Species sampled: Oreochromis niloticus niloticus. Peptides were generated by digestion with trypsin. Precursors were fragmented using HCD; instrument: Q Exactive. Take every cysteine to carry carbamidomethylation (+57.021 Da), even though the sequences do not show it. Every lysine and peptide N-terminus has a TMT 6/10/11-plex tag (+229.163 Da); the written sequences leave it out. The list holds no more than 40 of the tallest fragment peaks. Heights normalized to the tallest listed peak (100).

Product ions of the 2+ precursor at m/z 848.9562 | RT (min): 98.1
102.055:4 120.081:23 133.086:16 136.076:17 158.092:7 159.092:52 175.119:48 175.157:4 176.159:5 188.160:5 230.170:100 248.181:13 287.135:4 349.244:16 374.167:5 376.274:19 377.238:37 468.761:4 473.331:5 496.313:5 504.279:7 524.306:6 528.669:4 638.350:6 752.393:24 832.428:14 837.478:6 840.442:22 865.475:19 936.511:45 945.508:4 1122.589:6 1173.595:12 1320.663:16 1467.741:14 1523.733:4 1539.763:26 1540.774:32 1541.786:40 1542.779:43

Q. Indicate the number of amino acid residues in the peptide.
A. It contains 12 residues.

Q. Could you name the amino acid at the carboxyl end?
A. Arginine (R).

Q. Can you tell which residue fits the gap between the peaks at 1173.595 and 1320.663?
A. The separation is 147.068, consistent with phenylalanine (F) at residue mass 147.068.

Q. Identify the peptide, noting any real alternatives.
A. FFNNLAWALSER
Probability: 0.99

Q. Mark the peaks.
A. y1 175.12 | y4 504.28 | y7 832.43 | y8 945.51 | y10 1173.60 | y11 1320.66 | b1 377.24 | b2 524.31 | b3 638.35 | b4 752.39 | b5 865.48 | b6 936.51 | b7 1122.59 | y1-NH3 158.09 | y2-NH3 287.14 | y3-NH3 374.17 | a1 349.24 | a2 496.31 | a5 837.48 | prec-NH3(2+) 840.44 | imm. E 102.06 | imm. F 120.08 | imm. W 159.09 | cleaved tag 230.17